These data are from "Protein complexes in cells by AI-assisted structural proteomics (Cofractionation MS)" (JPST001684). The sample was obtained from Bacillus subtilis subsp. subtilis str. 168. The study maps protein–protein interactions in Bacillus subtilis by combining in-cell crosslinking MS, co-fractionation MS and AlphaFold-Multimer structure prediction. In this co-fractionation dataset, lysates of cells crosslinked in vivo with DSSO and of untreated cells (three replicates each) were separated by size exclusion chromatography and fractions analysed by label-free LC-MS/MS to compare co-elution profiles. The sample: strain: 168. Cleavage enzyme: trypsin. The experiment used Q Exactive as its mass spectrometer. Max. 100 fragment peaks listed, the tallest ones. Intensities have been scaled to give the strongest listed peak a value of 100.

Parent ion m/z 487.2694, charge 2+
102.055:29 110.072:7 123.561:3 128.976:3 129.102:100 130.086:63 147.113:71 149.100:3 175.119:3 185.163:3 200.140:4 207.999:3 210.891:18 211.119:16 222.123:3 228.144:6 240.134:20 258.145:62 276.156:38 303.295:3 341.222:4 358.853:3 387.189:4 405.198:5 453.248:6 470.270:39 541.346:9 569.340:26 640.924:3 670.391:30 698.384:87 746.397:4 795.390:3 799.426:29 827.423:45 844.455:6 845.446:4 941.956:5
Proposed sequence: ARLEVEEK
Probability correct: 0.99
Modified residues: none
Elemental formula: C41H72N12O15
Cleavages seen: 5 of 7
Organism: Bacillus subtilis
Neutral mass: 972.524 Da
Order not shown by the fragments: A1-R2, L3-E4
Fragment annotation:
- 129.102: y1-18
- 698.384: b6
- 147.113: y1
- 130.086: y1-17
- 258.145: y2-18
- 827.423: b7
- 470.270: b4
- 276.156: y2
- 670.391: a6
- 102.055: imm(E)
- 799.426: a7
- 569.340: b5
- 211.119: b2-17
- 541.346: a5
- 228.144: b2
- 453.248: b4-17
- 405.198: y3
- 387.189: y3-18
- 746.397: y6